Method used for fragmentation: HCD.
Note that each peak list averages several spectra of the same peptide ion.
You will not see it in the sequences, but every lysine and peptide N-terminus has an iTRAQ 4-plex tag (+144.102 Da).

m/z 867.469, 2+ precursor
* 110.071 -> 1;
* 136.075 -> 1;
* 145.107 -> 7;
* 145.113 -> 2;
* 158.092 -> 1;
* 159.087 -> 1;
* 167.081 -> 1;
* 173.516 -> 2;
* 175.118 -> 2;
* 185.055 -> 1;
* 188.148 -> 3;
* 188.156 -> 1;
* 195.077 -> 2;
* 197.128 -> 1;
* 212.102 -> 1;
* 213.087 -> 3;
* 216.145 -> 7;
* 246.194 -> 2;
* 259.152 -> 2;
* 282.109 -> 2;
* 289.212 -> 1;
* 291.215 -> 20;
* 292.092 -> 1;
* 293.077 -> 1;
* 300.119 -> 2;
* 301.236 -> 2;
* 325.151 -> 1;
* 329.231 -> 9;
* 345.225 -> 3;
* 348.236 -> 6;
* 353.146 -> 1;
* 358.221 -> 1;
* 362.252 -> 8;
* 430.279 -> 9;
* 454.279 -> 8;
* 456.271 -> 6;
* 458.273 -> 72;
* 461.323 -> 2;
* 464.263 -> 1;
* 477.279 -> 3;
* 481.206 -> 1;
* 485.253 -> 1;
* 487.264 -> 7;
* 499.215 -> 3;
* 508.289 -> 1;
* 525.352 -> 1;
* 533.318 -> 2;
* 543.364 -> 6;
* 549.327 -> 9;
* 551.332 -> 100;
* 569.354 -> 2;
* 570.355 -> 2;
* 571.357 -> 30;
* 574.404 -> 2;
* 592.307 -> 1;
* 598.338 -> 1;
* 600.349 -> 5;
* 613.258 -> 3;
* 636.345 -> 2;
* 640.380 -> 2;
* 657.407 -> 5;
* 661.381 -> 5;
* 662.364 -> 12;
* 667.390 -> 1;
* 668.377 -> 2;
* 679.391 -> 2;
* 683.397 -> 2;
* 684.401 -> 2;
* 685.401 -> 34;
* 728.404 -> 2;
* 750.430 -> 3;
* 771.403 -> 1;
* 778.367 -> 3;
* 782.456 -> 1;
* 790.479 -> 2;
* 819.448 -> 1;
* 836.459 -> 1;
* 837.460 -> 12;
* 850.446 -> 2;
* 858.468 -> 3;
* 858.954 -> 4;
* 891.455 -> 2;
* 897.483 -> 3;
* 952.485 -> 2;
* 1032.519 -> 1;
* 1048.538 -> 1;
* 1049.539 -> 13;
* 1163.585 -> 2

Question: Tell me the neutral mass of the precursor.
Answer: From (m/z − 1.00728) × 2 we get 1732.923 Da.

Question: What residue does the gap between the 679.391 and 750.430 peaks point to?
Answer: Between the peaks lies a gap of 71.039, matching alanine (A), for which the residue mass is 71.037.

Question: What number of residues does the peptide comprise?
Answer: The peptide has 13 residues.

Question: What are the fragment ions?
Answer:
* 136.075 = immonium Y
* 145.107 = tag ion
* 212.102 = int. NP
* 213.087 = int. PD
* 216.145 = b1
* 282.109 = int. PDS-H2O
* 291.215 = y1
* 300.119 = int. PDS
* 301.236 = a2
* 329.231 = b2
* 430.279 = a3
* 454.279 = y2
* 458.273 = b3
* 499.215 = int. PDSAQ
* 533.318 = y3-H2O
* 543.364 = a4
* 551.332 = y3
* 571.357 = b4
* 657.407 = a5
* 661.381 = y4-H2O
* 662.364 = y4-NH3
* 667.390 = b5-H2O
* 668.377 = b5-NH3
* 679.391 = y4
* 685.401 = b5
* 750.430 = y5
* 782.456 = b6
* 819.448 = y6-H2O
* 837.460 = y6
* 858.468 = precursor-H2O²⁺
* 858.954 = precursor-NH3²⁺
* 897.483 = b7
* 952.485 = y7
* 1032.519 = y8-NH3
* 1049.539 = y8
* 1163.585 = y9

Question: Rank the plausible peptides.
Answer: AIEINPDSAQPYK
Match confidence: very strong

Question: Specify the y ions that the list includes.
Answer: y1, y2, y3, y4, y5, y6, y7, y8 and y9.

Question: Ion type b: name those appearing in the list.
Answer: b1, b2, b3, b4, b5, b6 and b7.

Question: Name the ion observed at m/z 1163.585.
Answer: m/z 1163.585 corresponds to y9, i.e. the last 9 residues (NPDSAQPYK), charge 1+.